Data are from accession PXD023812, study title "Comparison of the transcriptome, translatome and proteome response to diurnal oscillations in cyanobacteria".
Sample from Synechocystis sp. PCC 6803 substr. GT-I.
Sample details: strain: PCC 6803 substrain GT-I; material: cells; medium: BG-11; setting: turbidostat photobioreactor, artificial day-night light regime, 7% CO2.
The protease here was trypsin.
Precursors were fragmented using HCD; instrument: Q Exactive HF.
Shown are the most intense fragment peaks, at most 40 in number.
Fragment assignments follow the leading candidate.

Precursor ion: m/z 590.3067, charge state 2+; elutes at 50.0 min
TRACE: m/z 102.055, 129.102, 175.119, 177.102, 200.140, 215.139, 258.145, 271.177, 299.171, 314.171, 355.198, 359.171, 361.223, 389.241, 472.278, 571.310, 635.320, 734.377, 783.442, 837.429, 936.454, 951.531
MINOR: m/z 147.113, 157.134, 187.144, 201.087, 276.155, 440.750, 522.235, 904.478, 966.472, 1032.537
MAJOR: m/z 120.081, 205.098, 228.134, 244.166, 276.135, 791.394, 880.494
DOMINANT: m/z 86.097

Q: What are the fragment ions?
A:
y1	147.113
y2	244.166
y4	472.278
y6	734.377
y7	791.394
y8	904.478
y10	1032.537
b2	205.098
b3	276.135
b9	936.454
y1-H2O	129.102
y3-H2O	355.198
a2	177.102
int. GALG	299.171
imm(L/I)	86.097
imm(E)	102.055
imm(F)	120.081

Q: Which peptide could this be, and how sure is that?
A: FGALGFDVEPK - firm